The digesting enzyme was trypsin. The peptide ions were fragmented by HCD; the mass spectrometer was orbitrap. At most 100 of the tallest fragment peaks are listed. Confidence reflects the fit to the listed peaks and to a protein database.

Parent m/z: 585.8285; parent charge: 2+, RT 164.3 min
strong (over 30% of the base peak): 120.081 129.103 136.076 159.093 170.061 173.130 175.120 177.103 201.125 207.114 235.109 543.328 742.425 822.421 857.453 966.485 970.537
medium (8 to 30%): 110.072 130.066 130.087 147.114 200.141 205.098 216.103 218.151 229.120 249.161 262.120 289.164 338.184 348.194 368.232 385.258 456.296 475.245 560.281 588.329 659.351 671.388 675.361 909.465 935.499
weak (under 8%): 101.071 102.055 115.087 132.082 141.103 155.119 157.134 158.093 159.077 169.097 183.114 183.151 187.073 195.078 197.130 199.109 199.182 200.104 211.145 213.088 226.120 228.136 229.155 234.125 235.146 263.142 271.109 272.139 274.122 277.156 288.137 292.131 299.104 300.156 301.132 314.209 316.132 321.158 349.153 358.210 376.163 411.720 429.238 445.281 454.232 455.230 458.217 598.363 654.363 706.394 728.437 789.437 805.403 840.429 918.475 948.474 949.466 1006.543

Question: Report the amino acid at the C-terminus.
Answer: The residue is arginine (R).

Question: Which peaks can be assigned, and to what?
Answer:
| m/z | ion |
|---|---|
| 101.071 | immonium Q |
| 158.093 | y1-NH3 |
| 173.130 | a2 |
| 175.120 | y1 |
| 183.114 | b2-H2O |
| 201.125 | b2 |
| 300.156 | int LDA |
| 314.209 | b3 |
| 368.232 | y3-NH3 |
| 385.258 | y3 |
| 429.238 | b4 |
| 456.296 | y4 |
| 543.328 | y5 |
| 654.363 | y6-NH3 |
| 671.388 | y6 |
| 742.425 | y7 |
| 840.429 | y8-NH3 |
| 857.453 | y8 |
| 970.537 | y9 |

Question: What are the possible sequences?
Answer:
* SLLDAQSAPLR, 0.99

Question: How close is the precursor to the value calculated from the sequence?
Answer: +1.7 ppm, based on a calculated m/z of 585.8275.

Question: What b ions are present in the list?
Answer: b2, b3 and b4.